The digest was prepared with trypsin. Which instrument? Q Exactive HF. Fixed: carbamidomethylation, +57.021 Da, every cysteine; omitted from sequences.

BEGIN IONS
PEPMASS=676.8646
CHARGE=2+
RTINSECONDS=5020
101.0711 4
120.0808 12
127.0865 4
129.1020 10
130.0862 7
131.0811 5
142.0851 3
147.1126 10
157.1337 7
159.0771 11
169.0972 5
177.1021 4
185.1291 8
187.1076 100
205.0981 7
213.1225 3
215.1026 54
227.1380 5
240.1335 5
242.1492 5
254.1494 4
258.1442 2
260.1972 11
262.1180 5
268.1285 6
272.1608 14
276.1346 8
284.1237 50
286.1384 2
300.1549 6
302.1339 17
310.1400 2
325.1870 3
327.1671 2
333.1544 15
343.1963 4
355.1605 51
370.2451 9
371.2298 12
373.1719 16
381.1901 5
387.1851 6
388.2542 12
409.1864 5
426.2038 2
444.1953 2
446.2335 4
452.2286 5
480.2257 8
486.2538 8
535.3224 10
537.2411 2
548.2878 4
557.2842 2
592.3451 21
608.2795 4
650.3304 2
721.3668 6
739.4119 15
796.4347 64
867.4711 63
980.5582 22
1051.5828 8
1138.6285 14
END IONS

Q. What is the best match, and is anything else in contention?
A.
- DVSALAGFGFQLK 99%

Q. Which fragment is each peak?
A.
- immonium Q, 101.07
- immonium F, 120.08
- y1-H2O+, 129.10
- y1-NH3+, 130.09
- int SA-CO, 131.08
- y1+, 147.11
- int AL-CO, 157.13
- int SA, 159.08
- int GF-CO, 177.10
- int AL, 185.13
- a2+, 187.11
- int GF, 205.10
- b2+, 215.10
- int VSA-H2O, 240.13
- int QL, 242.15
- int SAL-H2O, 254.15
- int VSA, 258.14
- y2+, 260.20
- int GFG, 262.12
- int SAL, 272.16
- int FQ, 276.13
- b3-H2O+, 284.12
- b3+, 302.13
- int GFQ, 333.15
- int SALA, 343.20
- b4-H2O+, 355.16
- y3-H2O+, 370.25
- y3-NH3+, 371.23
- b4+, 373.17
- y3+, 388.25
- int GFGF, 409.19
- int FGFQ, 480.23
- b5+, 486.25
- y4+, 535.32
- y5+, 592.35
- y6+, 739.41
- y7+, 796.43
- y8+, 867.47
- y9+, 980.56
- y10+, 1051.58
- y11+, 1138.63

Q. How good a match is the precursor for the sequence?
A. The theoretical value, m/z 676.8641, yields a relative error of +0.8 ppm.

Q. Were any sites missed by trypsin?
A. None.

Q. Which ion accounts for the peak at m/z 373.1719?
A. m/z 373.1719 corresponds to b4+, i.e. the first 4 residues (DVSA), charge 1+.